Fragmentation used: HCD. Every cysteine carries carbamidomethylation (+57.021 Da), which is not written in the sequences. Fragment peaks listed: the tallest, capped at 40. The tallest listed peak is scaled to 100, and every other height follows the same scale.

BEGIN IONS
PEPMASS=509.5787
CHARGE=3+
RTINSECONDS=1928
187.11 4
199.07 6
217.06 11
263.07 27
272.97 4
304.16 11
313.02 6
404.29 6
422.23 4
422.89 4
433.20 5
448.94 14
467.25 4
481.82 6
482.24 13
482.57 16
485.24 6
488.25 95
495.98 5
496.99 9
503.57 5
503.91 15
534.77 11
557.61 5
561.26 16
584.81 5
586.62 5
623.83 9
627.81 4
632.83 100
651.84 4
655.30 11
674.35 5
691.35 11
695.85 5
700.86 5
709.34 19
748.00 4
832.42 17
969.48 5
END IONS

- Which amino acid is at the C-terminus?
  Arginine (R).

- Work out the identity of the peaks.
  304.16: y2, 433.20: y3, 561.26: y4, 674.35: y5, 832.42: y7, 969.48: y8, 485.24: y8++, 534.77: y9++, 632.83: y11++, 422.23: y11+++, 263.07: b2, 623.83: y11-H2O++, 199.07: b2-CH4SO, 488.25: p-CH4SO+++, 503.57: p-H2O+++, 503.91: p-NH3+++

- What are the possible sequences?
  M[Oxidation]DPVVHSALQEER, probability 0.99